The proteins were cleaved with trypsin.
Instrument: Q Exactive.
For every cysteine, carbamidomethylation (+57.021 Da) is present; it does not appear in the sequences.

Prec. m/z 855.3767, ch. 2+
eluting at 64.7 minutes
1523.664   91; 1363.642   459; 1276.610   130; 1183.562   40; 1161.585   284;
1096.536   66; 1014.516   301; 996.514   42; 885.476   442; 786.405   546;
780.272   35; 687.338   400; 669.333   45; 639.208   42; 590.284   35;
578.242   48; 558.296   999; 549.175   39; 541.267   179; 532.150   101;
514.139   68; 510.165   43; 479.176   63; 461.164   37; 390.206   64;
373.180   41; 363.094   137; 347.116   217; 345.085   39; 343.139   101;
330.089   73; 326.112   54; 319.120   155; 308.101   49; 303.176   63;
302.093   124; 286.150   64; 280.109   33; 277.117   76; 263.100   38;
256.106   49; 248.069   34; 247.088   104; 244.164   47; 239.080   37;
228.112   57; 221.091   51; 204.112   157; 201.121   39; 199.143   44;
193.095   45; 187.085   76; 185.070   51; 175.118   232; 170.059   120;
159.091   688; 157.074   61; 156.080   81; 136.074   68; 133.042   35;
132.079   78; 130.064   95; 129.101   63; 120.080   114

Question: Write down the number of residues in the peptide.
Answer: It has 14 residues.

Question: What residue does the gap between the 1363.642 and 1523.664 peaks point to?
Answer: They sit 160.022 apart, and that matches cysteine (C) with carbamidomethylation (residue mass 160.031).

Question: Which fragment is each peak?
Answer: y1 (175.118), y2 (303.176), y3 (390.206), y5 (558.296), y6 (687.338), y7 (786.405), y8 (885.476), y9 (1014.516), y10 (1161.585), y11 (1276.610), y12 (1363.642), y13 (1523.664), b2 (347.116), b4 (549.175), y2-NH3 (286.150), y3-NH3 (373.180), y5-NH3 (541.267), y6-H2O (669.333), y9-H2O (996.514), a2 (319.120), int(VV) (199.143), int(CS) (248.069), int(DF) (263.100), int(FE) (277.117), int(CSD-H2O) (345.085), int(CSD) (363.094), int(SDFE) (479.176), int(CSDF) (510.165), F immonium (120.080), C(cam) immonium (133.042), W immonium (159.091)

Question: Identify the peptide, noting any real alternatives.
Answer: {"WCSDFEVVEPASQR": 0.99}